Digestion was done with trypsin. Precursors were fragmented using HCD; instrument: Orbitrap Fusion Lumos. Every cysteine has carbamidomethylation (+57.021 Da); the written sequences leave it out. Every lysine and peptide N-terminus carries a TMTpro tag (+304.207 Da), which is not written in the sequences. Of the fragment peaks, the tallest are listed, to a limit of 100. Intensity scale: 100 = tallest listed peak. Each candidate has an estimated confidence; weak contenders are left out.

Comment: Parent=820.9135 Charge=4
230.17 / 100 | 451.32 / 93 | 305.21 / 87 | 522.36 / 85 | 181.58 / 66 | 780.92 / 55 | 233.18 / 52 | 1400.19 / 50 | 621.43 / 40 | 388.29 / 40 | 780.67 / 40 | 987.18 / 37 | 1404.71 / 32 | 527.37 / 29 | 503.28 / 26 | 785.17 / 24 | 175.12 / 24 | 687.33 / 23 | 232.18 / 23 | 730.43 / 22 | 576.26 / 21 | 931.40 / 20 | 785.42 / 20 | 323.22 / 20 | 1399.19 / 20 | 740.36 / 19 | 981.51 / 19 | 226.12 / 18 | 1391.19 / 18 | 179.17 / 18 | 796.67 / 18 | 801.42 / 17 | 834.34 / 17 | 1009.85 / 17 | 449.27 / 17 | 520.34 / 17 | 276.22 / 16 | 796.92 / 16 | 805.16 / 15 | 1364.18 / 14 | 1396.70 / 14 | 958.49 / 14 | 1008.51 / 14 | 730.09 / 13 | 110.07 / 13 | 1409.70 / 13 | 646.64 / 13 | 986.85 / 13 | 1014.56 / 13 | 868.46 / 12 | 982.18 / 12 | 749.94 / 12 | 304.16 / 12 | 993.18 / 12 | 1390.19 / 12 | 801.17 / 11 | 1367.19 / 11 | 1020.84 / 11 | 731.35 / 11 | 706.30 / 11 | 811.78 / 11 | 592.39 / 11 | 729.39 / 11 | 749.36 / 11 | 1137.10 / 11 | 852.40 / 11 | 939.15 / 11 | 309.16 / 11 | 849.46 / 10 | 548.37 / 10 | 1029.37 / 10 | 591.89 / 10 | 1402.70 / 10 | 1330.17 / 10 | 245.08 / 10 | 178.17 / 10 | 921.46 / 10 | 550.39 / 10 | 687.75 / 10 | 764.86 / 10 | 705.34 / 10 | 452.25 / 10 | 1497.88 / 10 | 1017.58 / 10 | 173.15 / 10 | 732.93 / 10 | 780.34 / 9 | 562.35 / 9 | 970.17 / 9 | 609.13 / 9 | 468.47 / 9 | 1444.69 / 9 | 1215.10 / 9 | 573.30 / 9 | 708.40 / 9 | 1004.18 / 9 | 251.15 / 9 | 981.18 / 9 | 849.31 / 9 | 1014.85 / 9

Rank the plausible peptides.
M(+15.99)DS(+79.97)DEDEKEGEEEKVAK
Confidence: confident, 99%

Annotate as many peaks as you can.
451.32 [y1], 522.36 [y2], 621.43 [y3], 527.37 [y4++], 591.89 [y5++], 1497.88 [y8], 730.09 [y11+++], 452.25 [b1], 849.31 [b4], 503.28 [b2-CH4SO], 1029.37 [b6-CH4SO], 305.21 [intact tag], 592.39 [y5++ isotope], 730.43 [y11+++ isotope]

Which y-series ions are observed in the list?
y1, y2, y3, y4, y5, y8 and y11.

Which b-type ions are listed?
b1 and b4.